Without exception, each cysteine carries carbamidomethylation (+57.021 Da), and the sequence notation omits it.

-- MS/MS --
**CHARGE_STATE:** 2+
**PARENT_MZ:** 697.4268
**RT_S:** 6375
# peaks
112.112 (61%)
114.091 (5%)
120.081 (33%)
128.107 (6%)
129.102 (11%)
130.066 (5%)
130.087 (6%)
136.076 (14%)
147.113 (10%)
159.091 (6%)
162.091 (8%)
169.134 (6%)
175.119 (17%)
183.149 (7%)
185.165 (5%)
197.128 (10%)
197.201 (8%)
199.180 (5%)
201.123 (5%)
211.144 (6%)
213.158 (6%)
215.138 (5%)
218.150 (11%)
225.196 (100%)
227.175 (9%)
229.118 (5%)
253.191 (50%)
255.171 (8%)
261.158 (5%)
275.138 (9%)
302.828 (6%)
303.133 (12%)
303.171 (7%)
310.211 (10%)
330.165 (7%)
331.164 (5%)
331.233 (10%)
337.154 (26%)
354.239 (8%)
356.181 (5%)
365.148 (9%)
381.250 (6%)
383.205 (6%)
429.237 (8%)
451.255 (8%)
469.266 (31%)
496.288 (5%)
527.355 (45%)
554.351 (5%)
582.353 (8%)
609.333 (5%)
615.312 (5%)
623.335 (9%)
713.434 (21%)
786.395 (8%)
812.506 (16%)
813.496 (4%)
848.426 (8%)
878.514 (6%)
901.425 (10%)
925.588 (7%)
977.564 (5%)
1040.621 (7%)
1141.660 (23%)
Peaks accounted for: y(1) = 147.113, y(2) = 218.150, y(3) = 331.233, y(5) = 527.355, y(6) = 713.434, y(7) = 812.506, y(8) = 925.588, y(9) = 1040.621, y(10) = 1141.660, b(2) = 253.191, b(3) = 354.239, b(4) = 469.266, b(5) = 582.353, y(1)-H2O = 129.102, y(1)-NH3 = 130.087, y(2)-NH3 = 201.123, b(4)-H2O = 451.255, a(1) = 112.112, a(2) = 225.196, internal-PV-CO = 169.134, internal-IV-CO = 185.165, internal-PV = 197.128, internal-IV = 213.158, internal-LT = 215.138, internal-DI = 229.118, internal-PVI = 310.211, internal-LTD = 330.165, internal-PVIA = 381.250, internal-VWP = 383.205, internal-TDIV = 429.237, internal-IVWP = 496.288, immonium W = 159.091
Proposed peptide: [+26.0157]-ILTDIVWPVIAK
Confidence in the match: 85%
Mods: an acetaldehyde adduct on the N-terminus
Precursor mass error: +0.7 ppm
From protein: Bifunctional coenzyme A synthase (Coasy, Q9DBL7)
Protein positions: 438-449

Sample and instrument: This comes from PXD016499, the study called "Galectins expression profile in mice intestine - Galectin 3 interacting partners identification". organism=Mus musculus. The sample: strain: C57BL/6; material: jejunum enterocytes. Protein cleavage by trypsin. The spectra were recorded with HCD fragmentation.